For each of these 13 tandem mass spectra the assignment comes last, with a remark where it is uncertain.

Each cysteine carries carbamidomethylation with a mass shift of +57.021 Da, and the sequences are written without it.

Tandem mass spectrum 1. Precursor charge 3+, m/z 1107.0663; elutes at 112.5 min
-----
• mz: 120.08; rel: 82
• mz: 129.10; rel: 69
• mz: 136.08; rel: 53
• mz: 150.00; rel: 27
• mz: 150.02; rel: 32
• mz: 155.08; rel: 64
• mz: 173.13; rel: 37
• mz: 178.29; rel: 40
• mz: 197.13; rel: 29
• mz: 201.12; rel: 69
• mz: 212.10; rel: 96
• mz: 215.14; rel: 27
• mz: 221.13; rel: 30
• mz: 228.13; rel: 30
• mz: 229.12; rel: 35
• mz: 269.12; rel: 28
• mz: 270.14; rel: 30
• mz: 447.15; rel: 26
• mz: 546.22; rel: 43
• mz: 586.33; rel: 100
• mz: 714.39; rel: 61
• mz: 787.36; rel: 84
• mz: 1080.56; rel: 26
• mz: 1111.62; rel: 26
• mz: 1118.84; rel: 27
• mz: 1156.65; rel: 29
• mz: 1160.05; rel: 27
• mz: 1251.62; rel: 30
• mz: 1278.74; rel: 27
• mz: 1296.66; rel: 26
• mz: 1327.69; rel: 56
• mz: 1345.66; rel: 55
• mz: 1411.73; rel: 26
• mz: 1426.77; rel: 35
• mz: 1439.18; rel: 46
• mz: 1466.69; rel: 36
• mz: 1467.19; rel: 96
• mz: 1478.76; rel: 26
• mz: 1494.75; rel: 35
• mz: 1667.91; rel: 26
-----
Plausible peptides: unidentified

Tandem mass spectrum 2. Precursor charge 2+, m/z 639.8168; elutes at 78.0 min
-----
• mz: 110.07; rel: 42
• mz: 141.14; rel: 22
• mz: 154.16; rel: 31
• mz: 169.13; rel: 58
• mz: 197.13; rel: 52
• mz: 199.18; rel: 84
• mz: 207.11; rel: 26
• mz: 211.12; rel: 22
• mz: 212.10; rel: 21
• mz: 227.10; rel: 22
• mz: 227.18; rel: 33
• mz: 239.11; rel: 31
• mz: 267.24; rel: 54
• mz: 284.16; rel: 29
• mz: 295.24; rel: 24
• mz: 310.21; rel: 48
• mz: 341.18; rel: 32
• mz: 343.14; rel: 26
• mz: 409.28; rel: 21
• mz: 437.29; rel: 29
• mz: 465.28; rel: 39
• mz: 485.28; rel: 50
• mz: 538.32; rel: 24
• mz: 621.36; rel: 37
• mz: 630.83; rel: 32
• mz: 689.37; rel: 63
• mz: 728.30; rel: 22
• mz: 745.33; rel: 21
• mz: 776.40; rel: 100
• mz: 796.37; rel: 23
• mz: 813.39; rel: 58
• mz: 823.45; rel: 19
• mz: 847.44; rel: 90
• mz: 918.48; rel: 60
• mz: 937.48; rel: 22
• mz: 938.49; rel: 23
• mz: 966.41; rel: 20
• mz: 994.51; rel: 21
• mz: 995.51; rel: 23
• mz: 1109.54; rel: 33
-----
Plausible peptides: unidentified

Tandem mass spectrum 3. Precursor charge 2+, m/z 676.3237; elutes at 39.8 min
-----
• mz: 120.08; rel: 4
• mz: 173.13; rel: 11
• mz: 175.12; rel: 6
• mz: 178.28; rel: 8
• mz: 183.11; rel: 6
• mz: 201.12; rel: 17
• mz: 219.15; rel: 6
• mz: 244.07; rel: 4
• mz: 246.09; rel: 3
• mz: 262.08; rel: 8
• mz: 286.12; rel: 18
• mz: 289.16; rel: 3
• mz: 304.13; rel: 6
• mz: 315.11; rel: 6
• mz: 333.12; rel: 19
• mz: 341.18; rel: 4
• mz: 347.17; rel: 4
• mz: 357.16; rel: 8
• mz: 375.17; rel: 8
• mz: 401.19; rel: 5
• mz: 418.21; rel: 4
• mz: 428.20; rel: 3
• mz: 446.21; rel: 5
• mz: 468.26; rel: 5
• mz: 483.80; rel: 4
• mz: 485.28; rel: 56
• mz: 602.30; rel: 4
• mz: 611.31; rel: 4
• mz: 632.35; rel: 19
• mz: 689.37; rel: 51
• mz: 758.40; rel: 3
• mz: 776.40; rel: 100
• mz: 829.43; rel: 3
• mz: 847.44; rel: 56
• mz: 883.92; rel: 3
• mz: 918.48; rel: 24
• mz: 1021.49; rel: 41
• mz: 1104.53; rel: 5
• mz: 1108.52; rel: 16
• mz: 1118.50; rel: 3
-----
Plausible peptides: unassigned

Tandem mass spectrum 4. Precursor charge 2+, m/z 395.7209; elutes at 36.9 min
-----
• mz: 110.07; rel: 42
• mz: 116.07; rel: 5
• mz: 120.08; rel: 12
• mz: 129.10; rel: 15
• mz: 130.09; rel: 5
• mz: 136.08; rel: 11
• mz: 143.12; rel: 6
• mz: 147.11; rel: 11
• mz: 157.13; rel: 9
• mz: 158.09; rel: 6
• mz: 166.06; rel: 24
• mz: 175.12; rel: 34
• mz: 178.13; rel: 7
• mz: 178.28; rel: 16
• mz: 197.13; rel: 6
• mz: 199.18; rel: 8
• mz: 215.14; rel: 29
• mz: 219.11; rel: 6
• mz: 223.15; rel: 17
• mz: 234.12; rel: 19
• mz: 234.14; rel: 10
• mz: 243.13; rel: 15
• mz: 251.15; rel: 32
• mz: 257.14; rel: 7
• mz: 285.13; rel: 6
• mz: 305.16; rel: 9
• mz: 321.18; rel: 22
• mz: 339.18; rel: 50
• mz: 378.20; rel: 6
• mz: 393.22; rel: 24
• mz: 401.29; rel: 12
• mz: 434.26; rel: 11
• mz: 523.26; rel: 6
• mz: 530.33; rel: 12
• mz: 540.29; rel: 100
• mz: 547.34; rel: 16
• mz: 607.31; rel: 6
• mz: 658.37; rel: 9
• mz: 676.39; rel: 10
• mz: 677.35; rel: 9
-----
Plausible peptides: no confident match

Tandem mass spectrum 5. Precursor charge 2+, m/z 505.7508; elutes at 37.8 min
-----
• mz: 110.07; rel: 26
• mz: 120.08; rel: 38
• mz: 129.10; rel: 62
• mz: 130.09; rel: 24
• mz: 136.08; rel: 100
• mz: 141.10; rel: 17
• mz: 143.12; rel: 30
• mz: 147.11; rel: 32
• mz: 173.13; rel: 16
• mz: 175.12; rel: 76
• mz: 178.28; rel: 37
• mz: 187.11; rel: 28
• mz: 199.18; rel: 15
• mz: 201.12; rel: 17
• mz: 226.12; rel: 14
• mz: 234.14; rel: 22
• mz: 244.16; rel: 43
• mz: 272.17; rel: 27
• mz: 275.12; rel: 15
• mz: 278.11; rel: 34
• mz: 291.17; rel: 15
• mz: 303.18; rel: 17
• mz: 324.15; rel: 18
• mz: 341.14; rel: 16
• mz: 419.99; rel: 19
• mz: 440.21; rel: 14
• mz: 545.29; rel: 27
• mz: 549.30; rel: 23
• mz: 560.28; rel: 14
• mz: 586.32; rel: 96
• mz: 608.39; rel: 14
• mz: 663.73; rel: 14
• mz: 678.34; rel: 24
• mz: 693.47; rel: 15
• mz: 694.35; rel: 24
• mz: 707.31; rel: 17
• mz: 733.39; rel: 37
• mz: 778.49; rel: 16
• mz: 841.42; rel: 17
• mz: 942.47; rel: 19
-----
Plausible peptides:
1) GGYFPENVK: 0.65
Ion assignments:
imm(F): 120.08
y1-H2O: 129.10
y1-NH3: 130.09
imm(Y): 136.08
y1: 147.11
b3: 278.11
internal PEN: 341.14
y7-NH3++: 440.21
y5: 586.32
y6: 733.39

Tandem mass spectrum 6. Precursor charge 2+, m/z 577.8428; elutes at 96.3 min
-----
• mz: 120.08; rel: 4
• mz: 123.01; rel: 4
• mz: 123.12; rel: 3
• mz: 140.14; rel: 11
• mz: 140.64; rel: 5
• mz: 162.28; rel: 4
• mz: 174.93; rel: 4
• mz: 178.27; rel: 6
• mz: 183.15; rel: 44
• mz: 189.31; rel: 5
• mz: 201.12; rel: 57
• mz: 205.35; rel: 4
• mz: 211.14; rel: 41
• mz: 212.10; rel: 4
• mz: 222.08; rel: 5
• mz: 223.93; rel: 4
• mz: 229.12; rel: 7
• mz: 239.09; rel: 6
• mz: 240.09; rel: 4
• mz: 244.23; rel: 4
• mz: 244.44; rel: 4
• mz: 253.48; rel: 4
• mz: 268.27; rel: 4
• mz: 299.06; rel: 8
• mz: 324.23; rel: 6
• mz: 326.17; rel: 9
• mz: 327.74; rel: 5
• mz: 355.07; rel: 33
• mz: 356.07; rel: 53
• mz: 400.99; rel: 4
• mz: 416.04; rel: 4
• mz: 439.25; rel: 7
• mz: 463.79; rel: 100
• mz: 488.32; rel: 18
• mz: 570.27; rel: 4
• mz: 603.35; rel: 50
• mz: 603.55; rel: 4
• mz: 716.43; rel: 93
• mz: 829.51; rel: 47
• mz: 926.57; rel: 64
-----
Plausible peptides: no confident match

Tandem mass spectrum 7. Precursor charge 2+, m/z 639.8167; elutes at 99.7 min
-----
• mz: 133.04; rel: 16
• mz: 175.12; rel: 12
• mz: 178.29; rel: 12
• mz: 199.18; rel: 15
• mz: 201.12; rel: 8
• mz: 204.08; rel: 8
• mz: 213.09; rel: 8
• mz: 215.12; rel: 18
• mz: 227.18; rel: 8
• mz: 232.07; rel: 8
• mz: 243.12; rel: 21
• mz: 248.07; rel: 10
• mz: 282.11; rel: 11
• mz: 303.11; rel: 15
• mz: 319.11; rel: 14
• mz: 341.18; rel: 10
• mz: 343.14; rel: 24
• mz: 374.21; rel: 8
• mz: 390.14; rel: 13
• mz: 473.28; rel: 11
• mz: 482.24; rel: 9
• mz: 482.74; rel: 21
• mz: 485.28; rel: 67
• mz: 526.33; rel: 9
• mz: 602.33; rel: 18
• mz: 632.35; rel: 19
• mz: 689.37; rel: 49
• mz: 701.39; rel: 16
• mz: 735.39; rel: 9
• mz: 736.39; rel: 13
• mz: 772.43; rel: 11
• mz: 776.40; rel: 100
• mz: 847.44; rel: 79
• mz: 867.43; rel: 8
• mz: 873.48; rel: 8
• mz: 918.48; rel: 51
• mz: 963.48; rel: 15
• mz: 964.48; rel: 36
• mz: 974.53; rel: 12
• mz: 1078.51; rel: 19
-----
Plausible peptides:
1) ISDFEDVIGQR: 0.50
Ion assignments:
y1: 175.12
b2: 201.12
y4: 473.28
y8++: 482.24
y8: 963.48
y9: 1078.51

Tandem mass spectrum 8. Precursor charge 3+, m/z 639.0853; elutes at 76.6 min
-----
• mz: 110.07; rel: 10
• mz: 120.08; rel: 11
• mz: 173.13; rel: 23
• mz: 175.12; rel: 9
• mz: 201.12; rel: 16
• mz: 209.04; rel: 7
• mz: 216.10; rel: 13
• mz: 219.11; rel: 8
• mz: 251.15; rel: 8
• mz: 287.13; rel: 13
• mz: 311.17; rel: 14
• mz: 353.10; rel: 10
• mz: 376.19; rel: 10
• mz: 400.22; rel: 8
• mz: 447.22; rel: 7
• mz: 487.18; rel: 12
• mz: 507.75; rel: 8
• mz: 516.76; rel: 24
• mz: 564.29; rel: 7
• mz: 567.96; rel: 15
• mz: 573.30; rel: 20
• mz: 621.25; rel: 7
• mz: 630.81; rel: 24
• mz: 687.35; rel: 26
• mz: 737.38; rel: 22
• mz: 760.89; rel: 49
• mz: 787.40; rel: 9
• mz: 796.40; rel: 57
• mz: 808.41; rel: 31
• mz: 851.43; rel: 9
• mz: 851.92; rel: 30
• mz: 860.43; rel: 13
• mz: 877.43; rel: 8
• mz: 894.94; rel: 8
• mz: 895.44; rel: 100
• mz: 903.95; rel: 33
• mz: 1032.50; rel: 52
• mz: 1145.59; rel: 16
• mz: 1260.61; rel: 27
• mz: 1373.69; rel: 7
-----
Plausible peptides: no reliable match

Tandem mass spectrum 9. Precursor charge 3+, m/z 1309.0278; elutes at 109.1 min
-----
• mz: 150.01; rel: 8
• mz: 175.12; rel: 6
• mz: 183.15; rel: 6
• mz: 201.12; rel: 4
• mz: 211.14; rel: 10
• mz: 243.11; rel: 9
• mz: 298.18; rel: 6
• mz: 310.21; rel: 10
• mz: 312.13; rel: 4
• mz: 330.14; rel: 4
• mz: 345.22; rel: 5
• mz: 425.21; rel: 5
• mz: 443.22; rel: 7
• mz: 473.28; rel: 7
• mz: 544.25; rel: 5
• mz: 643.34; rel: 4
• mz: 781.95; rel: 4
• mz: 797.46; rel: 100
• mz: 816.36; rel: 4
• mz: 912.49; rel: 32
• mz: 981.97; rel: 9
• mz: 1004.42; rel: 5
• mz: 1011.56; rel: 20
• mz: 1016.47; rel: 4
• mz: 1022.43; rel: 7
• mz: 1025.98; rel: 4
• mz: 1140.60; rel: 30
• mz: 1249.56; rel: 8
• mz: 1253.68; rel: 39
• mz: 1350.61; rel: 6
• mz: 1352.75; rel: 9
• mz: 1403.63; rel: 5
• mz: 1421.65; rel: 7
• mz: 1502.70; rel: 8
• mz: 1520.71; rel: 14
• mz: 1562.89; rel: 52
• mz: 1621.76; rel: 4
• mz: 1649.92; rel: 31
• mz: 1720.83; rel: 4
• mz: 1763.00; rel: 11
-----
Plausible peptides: unidentified

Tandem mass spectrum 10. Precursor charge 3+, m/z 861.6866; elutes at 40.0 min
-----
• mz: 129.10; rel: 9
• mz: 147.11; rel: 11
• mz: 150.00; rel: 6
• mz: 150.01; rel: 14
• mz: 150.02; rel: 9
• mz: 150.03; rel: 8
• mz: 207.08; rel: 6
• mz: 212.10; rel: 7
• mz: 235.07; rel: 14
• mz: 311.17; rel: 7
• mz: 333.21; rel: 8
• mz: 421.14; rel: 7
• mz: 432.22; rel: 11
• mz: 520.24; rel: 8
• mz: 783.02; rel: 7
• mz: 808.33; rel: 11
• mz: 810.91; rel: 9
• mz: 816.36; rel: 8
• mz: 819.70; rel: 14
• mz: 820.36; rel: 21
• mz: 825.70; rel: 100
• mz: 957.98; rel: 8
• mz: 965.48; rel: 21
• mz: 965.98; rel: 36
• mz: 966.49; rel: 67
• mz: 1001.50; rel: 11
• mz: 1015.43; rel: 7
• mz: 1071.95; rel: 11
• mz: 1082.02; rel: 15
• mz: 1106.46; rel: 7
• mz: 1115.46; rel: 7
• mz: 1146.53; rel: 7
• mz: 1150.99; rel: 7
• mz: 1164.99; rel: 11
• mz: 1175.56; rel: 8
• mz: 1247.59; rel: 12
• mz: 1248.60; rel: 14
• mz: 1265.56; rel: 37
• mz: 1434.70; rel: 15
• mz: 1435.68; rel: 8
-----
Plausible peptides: no peptide assigned

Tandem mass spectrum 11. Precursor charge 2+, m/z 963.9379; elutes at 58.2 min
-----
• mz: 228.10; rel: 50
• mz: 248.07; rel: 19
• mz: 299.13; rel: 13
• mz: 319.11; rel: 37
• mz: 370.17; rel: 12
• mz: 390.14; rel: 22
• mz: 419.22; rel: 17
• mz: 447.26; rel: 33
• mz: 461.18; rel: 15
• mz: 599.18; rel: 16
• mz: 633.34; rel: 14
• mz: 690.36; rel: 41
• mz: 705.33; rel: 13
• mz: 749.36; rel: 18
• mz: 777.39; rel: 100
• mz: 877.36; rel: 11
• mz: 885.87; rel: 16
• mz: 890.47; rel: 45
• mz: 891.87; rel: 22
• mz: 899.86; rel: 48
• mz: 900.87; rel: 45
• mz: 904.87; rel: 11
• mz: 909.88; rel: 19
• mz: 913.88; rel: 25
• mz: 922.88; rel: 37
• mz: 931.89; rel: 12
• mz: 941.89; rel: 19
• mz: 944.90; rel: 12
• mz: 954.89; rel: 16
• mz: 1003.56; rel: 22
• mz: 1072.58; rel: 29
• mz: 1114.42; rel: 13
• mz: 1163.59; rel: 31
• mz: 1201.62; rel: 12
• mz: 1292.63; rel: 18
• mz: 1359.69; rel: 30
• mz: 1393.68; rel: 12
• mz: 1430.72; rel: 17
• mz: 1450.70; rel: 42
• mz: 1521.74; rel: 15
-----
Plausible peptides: unknown

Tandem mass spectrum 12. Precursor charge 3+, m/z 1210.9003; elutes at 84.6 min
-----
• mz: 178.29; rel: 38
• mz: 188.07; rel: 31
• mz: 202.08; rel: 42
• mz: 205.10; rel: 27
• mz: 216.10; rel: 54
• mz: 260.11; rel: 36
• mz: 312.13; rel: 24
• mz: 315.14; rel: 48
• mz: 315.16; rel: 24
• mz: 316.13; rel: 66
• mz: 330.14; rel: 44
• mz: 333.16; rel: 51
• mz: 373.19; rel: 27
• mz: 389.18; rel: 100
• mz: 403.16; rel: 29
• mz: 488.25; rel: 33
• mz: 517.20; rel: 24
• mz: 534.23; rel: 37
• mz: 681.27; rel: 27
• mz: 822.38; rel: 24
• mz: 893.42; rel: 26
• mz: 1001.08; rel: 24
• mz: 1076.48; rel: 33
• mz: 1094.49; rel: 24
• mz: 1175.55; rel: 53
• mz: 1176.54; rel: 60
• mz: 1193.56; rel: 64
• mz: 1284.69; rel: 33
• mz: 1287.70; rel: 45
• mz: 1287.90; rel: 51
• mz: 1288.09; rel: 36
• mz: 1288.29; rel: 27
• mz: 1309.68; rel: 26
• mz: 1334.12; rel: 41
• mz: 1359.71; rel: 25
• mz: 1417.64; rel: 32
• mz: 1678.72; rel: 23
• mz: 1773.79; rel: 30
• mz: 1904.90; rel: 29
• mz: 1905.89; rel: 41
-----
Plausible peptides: unknown

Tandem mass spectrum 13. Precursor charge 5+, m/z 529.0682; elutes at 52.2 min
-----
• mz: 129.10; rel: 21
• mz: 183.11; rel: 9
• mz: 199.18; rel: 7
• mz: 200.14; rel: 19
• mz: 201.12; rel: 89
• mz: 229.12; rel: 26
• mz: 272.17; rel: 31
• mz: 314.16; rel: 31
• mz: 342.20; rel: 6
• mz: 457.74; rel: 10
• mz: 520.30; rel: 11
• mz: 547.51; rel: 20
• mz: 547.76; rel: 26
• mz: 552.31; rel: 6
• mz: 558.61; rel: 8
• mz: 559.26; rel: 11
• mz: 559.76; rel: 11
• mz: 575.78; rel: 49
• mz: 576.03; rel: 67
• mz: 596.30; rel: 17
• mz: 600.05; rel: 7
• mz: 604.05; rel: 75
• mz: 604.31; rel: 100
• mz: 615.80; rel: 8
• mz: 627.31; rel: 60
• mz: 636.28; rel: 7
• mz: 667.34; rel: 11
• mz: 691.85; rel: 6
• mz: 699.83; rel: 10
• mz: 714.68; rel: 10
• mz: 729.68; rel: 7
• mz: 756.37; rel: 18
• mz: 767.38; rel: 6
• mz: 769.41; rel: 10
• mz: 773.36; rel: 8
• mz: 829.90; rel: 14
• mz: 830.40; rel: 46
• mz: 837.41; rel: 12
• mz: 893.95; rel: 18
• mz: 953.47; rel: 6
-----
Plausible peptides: no peptide assigned

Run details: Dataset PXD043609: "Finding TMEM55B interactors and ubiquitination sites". Organism of origin: Homo sapiens. The study asks how the lysosomal protein TMEM55B coordinates cellular responses to oxidative stress. GFP-tagged TMEM55B (wild type or the PPXY-motif mutant P66A) was immunoprecipitated from U2OS cells treated with or without sodium arsenite, and the interactors and ubiquitination sites of TMEM55B were identified by mass spectrometry. Proteins were cut into peptides with trypsin. Tandem mass spectra were obtained on Orbitrap Fusion Lumos by means of HCD fragmentation.